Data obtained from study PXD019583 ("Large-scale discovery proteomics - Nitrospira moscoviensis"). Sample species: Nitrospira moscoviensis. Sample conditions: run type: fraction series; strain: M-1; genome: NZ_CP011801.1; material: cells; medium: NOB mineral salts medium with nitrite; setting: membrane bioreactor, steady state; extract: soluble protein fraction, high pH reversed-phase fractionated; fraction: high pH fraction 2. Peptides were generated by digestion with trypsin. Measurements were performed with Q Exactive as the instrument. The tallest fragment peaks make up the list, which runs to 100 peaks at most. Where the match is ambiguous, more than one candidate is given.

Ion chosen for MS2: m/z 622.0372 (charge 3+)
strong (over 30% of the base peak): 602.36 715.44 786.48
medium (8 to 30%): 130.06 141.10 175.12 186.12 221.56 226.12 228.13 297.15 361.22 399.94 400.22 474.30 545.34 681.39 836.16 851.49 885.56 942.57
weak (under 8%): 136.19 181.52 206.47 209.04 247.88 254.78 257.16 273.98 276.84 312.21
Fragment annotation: {"175.12": "y1", "226.12": "b3", "228.13": "int. GVA", "257.16": "y2-NH3", "297.15": "b4", "361.22": "y3", "474.30": "y4", "545.34": "y5", "602.36": "y6", "715.44": "y7", "786.48": "y8", "942.57": "y10"}
Top candidate: GAPAIGVTAALGVALGALSVR, very strong, 99%
Mods: none; Chemical formula: C83H146N24O24; Explained intensity: 60%; Backbone bonds with an ion: 10 of 20; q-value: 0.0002; Species: Nitrospira moscoviensis